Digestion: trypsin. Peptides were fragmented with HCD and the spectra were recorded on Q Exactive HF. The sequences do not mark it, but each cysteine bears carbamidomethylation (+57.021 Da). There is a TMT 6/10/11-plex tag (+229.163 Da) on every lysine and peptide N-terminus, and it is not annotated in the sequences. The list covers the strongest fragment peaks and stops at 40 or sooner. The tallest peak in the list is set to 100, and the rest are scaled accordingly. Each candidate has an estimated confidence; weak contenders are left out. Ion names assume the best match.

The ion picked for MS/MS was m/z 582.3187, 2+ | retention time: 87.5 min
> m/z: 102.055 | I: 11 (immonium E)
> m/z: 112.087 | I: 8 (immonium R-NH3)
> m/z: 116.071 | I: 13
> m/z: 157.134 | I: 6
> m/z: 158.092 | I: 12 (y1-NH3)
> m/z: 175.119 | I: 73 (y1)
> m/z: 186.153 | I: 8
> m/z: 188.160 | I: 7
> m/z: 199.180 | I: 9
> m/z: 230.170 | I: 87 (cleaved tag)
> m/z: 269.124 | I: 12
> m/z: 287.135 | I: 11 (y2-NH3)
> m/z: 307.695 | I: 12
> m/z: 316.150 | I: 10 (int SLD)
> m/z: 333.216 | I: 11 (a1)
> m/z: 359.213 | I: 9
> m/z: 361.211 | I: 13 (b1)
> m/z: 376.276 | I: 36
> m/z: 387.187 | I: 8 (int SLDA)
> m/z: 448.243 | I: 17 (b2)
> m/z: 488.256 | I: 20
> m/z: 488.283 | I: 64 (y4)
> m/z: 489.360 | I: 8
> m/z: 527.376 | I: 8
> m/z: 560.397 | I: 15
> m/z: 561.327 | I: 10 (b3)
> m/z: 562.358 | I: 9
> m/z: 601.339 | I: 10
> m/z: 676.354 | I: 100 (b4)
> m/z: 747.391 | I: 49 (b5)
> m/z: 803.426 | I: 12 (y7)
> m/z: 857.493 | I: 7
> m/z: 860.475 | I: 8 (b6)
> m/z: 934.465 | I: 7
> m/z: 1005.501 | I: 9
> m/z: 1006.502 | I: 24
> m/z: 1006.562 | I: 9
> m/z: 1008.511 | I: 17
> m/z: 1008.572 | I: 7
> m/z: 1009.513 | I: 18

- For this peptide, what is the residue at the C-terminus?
  R (arginine).

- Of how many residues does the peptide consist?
  The peptide is 8 residues long.

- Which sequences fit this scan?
  MSLDAIER
Confidence in the match: 99%

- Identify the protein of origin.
  Carnitine O-palmitoyltransferase 1, muscle isoform (Cpt1b, Q924X2), residues 407 to 414.